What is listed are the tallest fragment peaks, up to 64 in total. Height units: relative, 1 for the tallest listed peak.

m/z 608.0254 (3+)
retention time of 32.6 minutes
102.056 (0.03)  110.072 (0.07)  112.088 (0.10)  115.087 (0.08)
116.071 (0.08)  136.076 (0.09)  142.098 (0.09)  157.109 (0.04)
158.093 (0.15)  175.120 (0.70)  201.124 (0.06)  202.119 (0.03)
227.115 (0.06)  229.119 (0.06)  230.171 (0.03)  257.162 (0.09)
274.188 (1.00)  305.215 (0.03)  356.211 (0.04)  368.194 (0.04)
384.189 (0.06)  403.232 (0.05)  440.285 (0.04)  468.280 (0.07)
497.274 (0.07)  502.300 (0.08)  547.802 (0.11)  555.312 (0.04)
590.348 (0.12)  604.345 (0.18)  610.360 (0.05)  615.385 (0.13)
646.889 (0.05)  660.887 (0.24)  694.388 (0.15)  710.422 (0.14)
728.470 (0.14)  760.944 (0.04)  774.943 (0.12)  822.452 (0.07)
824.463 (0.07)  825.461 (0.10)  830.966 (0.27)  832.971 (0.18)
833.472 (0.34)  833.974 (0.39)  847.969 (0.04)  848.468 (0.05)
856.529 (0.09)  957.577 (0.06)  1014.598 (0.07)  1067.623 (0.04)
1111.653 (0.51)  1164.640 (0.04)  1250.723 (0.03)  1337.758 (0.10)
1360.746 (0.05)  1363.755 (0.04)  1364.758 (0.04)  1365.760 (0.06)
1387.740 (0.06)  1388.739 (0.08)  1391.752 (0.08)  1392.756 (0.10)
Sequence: (tmtpro)-YSRPGTQLLVEVR
Posterior probability: 0.99
Competing matches: none
Elemental formula: C75[13C]7H137N21[15N]2O23; Share of listed intensity explained: 65%; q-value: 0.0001; From protein: Aminomethyltransferase, mitochondrial (Amt, Q8CFA2)
Peak labels:
mz,ion
175.120,y1 +R
274.188,y2 +V
403.232,y3 +E
202.119,y3^2+
502.300,y4 +V
615.385,y5 +L
728.470,y6 +L
856.529,y7 +Q
957.577,y8 +T
1014.598,y9 +G
1111.653,y10 +P
468.280,b1 +(tmtpro)-Y
555.312,b2 +S
356.211,b3^2+ +R
547.802,b7^2+
604.345,b8^2+ +L
660.887,b9^2+ +L
710.422,b10^2+ +V
774.943,b11^2+ +E
157.109,y1-H2O
158.093,y1-NH3
257.162,y2-NH3
1250.723,y11-NH3
1337.758,y12-NH3
694.388,b3-NH3
848.468,b5-NH3
440.285,a1
201.124,int VE-CO
229.119,int VE
384.189,int PGTQ
497.274,int PGTQL
610.360,int PGTQLL
102.056,imm E
112.088,imm R-NH3
136.076,imm Y
305.215,tag ion

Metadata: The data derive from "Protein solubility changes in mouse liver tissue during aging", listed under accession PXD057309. The specimen is from Mus musculus. Experimental condition: run type: fraction series; material: liver; fraction: 48. Proteins were subjected to digestion with trypsin. The instrument in this experiment was Orbitrap Exploris 480; ions were fragmented by HCD.